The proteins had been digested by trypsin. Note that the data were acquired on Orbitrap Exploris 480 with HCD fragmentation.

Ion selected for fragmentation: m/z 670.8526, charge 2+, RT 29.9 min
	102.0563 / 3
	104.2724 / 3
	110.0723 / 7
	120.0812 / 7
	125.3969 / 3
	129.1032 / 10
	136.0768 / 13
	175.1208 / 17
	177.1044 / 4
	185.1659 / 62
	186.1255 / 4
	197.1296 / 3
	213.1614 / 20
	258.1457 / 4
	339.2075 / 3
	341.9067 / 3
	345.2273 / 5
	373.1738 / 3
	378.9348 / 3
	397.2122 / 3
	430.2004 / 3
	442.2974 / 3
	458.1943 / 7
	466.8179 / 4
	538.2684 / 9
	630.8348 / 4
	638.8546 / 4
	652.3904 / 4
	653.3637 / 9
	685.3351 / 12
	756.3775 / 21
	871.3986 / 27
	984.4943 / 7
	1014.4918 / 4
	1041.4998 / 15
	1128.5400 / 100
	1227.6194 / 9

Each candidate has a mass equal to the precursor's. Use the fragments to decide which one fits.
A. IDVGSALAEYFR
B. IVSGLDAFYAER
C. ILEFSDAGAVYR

Answer B: IVSGLDAFYAER. Matched b and y ion counts: 3 for A, 10 for B and 2 for C.

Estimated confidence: confident, 99%
Assigned peaks:
  102.0563 imm. E
  120.0812 imm. F
  136.0768 imm. Y
  175.1208 y(1)
  185.1659 a(2)
  213.1614 b(2)
  258.1457 internal SGL
  339.2075 b(4)-H2O
  373.1738 internal SGLD
  538.2684 y(4)
  685.3351 y(5)
  756.3775 y(6)
  871.3986 y(7)
  984.4943 y(8)
  1041.4998 y(9)
  1128.5400 y(10)
  1227.6194 y(11)